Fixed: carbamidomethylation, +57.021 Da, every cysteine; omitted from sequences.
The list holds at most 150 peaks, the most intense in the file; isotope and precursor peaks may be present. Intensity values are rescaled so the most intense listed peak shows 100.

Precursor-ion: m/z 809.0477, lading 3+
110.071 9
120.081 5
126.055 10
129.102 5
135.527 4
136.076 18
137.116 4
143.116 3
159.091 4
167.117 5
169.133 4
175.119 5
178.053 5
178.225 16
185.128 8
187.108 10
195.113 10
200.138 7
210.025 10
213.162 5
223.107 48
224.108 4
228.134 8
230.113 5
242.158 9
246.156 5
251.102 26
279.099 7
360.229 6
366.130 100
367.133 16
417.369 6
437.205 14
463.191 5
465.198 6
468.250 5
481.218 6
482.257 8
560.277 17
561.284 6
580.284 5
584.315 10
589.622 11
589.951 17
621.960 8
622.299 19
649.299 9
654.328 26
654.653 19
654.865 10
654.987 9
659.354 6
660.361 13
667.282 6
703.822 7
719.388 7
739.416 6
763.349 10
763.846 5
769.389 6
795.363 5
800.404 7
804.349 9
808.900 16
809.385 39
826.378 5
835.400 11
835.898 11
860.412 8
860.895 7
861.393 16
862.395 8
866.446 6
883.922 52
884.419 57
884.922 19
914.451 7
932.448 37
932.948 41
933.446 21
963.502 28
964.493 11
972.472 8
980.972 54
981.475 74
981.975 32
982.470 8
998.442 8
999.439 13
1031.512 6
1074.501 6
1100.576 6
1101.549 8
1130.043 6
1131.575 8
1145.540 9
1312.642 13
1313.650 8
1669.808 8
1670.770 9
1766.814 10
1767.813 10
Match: SYDVPPPPMEPDHPFYSNISK(+8.01), 99%
PTMs: a heavy SILAC label on K21
Monoisotopic mass: 2424.1187 Da
Error: +1.0 ppm
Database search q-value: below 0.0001
Measured neutral mass: 2424.121 Da
Order not shown by the fragments: S1-Y2, P8-E10, P11-D12, Y16-I19, S20-K21
Ions assigned: 366.130 -> b3, 981.475 -> y17++ M+1, 884.419 -> y15++ M+1, 980.972 -> y17++, 883.922 -> y15++, 223.107 -> a2, 932.948 -> y16++ M+1, 932.448 -> y16++, 981.975 -> y17++ M+2, 963.502 -> y8, 251.102 -> b2, 933.446 -> y16++ M+2, 884.922 -> y15++ M+2, 136.076 -> imm(Y), 367.133 -> b3 M+1, 437.205 -> a4, 1312.642 -> y11, 835.898 -> y14++ M+1, 835.400 -> y14++, 195.113 -> int. PP, 1766.814 -> y15, 1767.813 -> y15 M+1, 649.299 -> int. PPPPME, 110.071 -> imm(H), 242.158 -> y2, 482.257 -> y8++, 972.472 -> y17-NH3++, 1313.650 -> y11 M+1, 982.470 -> y17++ M+3, 228.134 -> int. NI, 279.099 -> int. YD, 719.388 -> y6, 200.138 -> int. NI-CO, 866.446 -> y7, 1100.576 -> y9, 465.198 -> b4, 120.081 -> imm(F), 826.378 -> y14-H2O++, 167.117 -> int. PP-CO, 224.108 -> a2 M+1, 137.116 -> y1-H2O

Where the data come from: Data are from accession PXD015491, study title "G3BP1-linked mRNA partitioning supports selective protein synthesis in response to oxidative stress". In terms of species, the sample is from Homo sapiens. Digestion of the proteins employed trypsin. Fragmentation was carried out by HCD, with Orbitrap Fusion Lumos as the instrument.